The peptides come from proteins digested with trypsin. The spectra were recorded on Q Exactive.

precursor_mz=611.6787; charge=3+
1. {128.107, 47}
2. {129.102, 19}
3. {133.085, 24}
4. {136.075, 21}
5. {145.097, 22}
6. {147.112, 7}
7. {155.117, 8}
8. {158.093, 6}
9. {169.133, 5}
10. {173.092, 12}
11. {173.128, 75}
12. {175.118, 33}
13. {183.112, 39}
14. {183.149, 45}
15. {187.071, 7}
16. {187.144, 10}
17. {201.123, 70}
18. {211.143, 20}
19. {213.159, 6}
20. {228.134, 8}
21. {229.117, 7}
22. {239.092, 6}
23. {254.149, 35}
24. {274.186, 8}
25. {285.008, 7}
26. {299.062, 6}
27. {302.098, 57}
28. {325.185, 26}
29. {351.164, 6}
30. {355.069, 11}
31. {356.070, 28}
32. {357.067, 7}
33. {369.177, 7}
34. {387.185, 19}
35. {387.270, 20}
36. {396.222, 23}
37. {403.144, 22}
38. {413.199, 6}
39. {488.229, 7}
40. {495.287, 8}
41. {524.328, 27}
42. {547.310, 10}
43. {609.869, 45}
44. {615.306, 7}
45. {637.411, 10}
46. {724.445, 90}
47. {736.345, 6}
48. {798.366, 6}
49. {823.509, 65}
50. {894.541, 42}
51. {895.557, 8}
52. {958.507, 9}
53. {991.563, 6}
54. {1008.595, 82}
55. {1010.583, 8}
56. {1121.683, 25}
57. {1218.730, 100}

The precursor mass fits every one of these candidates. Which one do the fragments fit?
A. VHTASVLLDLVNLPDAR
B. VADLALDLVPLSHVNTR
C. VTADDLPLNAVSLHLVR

Answer C: VTADDLPLNAVSLHLVR. Matched b and y ions stand at 1 for A, 1 for B and 14 for C.

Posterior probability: 0.99
Fragment ions: 1218.73 = y11, 724.45 = y6, 1008.60 = y9, 173.13 = a2, 201.12 = b2, 823.51 = y7, 302.10 = internal-ADD, 609.87 = y11++, 183.15 = internal-LP-CO, 894.54 = y8, 183.11 = b2-H2O, 254.15 = b3-H2O, 175.12 = y1, 524.33 = y4, 325.19 = internal-PLN, 1121.68 = y10, 396.22 = internal-PLNA, 145.10 = internal-TA-CO, 403.14 = internal-TADD, 387.27 = y3, 211.14 = internal-LP, 387.19 = b4, 173.09 = internal-TA, 637.41 = y5, 228.13 = internal-LN, 495.29 = internal-PLNAV, 274.19 = y2, 229.12 = internal-DL, 187.07 = internal-AD, 369.18 = b4-H2O, 991.56 = y9-NH3, 213.16 = internal-LV, 158.09 = y1-NH3